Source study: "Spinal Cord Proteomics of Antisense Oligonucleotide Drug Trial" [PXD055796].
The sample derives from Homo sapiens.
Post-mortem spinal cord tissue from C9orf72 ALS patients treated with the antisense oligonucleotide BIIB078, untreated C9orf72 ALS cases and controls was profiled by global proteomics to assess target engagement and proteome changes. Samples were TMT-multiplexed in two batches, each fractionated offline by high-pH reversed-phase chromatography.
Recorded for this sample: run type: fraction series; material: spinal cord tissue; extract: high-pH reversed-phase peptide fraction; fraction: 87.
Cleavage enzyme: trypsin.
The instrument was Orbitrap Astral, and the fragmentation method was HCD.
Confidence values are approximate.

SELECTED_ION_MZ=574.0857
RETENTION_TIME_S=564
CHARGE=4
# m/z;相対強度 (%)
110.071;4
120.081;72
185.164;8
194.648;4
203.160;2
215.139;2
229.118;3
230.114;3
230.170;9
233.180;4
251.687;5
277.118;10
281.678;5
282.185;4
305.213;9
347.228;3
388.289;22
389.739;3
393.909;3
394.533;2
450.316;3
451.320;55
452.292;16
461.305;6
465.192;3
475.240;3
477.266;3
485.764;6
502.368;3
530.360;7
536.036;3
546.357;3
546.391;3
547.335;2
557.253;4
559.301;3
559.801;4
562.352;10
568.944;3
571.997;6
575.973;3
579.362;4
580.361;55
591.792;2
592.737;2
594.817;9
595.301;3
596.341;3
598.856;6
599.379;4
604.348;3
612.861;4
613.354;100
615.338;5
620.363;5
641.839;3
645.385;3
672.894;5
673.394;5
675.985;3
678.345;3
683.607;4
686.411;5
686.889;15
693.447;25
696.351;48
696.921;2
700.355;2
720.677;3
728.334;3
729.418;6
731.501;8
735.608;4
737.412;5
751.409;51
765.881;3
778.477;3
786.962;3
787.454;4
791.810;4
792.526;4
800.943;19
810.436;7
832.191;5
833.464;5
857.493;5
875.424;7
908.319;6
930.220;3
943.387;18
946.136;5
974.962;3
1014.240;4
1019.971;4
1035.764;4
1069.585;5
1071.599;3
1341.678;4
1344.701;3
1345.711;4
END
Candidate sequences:
#1 (tmtpro)-FEDPK(tmtpro)FEVIEK(tmtpro) | 0.99
Modifications: a TMTpro tag on the N-terminus, a TMTpro tag on K5 and a TMTpro tag on K11; Precursor mass error: -2.2 ppm; Bond coverage: 8 of 10; Protein's organism: Homo sapiens; Neutral mass: 2292.314 Da; Stretches of unproven order: E2-D3, P4-K5
Identified fragments: 120.081: immonium F | 229.118: int(EV) | 277.118: int(FE) | 281.678: y2-18(2+) | 305.213: whole tag | 347.228: y3(2+) | 451.320: y1 | 452.292: b1 | 502.368: int(PK(tmtpro)-28) | 530.360: int(PK(tmtpro)) | 562.352: y2-18 | 580.361: y2 | 604.348: b5-18(2+) | 613.354: b5(2+) | 645.385: int(DPK(tmtpro)) | 678.345: b3-18 | 686.889: b6(2+) | 693.447: y3 | 696.351: b3 | 751.409: b7(2+) | 792.526: y4 | 800.943: b8(2+) | 857.493: b9(2+)